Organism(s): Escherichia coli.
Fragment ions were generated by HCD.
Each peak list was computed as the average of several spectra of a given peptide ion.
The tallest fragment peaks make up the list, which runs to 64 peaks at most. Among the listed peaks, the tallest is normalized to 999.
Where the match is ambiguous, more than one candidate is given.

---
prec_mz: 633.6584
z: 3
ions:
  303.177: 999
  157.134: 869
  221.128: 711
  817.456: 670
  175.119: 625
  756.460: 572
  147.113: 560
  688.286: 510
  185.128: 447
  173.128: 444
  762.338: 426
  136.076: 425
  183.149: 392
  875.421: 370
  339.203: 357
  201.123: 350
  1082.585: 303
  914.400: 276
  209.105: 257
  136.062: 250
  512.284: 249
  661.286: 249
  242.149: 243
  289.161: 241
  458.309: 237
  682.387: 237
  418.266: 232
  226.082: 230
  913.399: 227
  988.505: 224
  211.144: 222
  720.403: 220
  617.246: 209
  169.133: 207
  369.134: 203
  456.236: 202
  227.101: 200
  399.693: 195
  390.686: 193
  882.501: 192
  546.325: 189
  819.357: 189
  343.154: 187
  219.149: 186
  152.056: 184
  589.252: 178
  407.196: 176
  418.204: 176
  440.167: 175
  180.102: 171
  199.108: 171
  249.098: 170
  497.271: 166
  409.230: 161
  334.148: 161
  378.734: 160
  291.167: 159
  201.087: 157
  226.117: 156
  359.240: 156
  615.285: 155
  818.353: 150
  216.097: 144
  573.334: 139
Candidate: LPEGYHTLILTQDDQR, probability 99%
Modified residues: none | Molecular formula: C83H131N23O28 | Theoretical neutral mass: 1897.9534 Da | Share of listed intensity explained: 26% | Bond coverage: 9 of 15
Ion assignments: 136.076 immonium Y | 175.119 y1 | 183.149 a2 | 211.144 b2 | 303.177 y2 | 390.686 b7-H2O^2 | 399.693 b7^2 | 418.204 y3 | 456.236 b8^2 | 661.286 y5 | 762.338 y6 | 875.421 y7 | 988.505 y8